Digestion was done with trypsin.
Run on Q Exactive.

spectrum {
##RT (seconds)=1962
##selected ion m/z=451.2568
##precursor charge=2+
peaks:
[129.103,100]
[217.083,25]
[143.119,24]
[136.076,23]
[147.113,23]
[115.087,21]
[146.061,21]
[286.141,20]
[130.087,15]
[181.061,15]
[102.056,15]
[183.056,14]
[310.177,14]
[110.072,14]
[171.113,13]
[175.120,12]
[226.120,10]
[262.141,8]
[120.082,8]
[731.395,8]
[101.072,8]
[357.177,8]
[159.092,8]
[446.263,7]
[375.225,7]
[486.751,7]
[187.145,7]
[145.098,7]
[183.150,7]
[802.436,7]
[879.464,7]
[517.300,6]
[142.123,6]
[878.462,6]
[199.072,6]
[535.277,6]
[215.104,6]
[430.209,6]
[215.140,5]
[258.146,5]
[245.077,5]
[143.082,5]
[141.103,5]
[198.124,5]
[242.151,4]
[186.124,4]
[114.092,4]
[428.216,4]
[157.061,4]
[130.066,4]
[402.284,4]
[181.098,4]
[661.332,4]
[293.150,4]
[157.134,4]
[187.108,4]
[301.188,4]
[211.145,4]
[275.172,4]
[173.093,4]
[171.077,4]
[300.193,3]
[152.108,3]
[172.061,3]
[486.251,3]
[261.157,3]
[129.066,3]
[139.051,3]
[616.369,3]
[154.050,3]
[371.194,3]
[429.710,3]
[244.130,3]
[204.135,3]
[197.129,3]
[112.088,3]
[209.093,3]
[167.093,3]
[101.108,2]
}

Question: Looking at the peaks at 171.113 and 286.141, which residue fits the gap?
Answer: Between the peaks lies a gap of 115.028, matching aspartate (D), for which the residue mass is 115.027.

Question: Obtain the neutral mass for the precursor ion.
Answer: The m/z less the proton mass (1.00728), all multiplied by 2, is 900.499 Da.

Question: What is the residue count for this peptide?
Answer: 9 residues long.

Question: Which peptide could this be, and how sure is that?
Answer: VADVAALDK
Confidence in the match: 0.99
Alternative assignments: -

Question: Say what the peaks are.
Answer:
101.108: Imm-K
129.103: y1-H2O
130.087: y1-NH3
143.119: a2
147.113: y1
171.113: b2
242.151: VAA internal
244.130: y2-H2O
258.146: a3
262.141: y2
286.141: b3
357.177: ADVA internal
371.194: AALD internal
375.225: y3
446.263: y4
517.300: y5
616.369: y6
731.395: y7
802.436: y8

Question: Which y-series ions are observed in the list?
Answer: y1, y2, y3, y4, y5, y6, y7 and y8.